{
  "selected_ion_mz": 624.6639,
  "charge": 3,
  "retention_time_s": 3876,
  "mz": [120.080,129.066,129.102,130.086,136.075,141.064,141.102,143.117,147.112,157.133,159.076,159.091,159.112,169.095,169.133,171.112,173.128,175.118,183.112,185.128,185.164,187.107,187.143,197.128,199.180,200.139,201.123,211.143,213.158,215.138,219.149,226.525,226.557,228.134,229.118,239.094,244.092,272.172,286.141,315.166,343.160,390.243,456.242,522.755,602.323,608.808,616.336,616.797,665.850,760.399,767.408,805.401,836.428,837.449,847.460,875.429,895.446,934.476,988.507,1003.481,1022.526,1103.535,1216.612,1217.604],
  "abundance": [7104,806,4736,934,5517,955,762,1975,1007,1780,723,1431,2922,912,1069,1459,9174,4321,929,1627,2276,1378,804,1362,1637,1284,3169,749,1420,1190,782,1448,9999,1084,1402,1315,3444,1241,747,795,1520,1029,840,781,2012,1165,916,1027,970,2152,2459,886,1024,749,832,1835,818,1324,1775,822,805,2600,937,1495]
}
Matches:
* TVDQVLLDLDGTPDKSR, almost certain
Formula: C79H134N22O30 | Monoisotopic mass: 1870.9636 Da | Explained intensity: 30% | Backbone bonds with an ion: 9 of 16 | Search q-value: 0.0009 | Precursor neutral mass: 1870.970 Da | Order not shown by the fragments: T1-V2, D3-L6, G11-T12, P13-D14, K15-S16
Assigned peaks:
  175.118 y1
  390.243 y3
  602.323 y5
  760.399 y7
  875.429 y8
  988.507 y9
  1103.535 y10
  1216.612 y11
  608.808 y11++
  836.428 y15++
  201.123 b2
  183.112 b2-H2O
  173.128 a2
  286.141 internal LDG
  343.160 internal VDQ
  456.242 internal DQVL

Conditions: The sample: material: tomb wall material. The digesting enzyme was trypsin. Data were collected with HCD fragmentation on Orbitrap Exploris 480.